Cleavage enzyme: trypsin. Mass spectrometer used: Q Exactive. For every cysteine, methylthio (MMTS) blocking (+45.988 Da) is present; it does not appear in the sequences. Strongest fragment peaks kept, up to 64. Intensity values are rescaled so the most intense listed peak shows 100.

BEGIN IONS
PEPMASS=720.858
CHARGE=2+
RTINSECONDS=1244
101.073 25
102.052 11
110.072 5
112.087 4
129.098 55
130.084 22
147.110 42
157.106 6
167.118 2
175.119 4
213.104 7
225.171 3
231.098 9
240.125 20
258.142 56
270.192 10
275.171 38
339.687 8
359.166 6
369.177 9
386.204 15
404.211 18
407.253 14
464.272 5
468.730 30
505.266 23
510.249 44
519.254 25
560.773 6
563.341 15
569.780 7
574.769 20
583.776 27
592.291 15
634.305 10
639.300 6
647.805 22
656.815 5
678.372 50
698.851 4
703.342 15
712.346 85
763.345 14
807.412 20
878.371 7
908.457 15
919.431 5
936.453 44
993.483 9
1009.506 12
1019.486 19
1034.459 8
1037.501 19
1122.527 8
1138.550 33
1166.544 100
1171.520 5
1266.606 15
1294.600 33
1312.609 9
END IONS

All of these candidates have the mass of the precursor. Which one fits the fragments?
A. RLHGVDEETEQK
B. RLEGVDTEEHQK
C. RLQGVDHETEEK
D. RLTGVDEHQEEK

Chosen: A (RLHGVDEETEQK). Count of matched b and y ions: 24 for A, 9 for B, 5 for C and 7 for D.

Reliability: confident, 99%
Assignments: Imm-H 110.072, Imm-R-NH3 112.087, y1-NH3 130.084, y1 147.110, internal-ET 231.098, y2-NH3 258.142, b2 270.192, y2 275.171, b6^2 339.687, y3-H2O 386.204, y3 404.211, b3 407.253, b4 464.272, b8^2 468.730, y4 505.266, b9-H2O^2 510.249, b9^2 519.254, b5 563.341, b10-H2O^2 574.769, b10^2 583.776, y5 634.305, b11^2 647.805, b6 678.372, p-NH3^2 712.346, y6 763.345, b7 807.412, y7 878.371, a8 908.457, b8-NH3 919.431, b8 936.453, a9 1009.506, b9-H2O 1019.486, y9 1034.459, b9 1037.501, a10 1138.550, b10 1166.544, y10 1171.520, y11-H2O 1266.606, b11 1294.600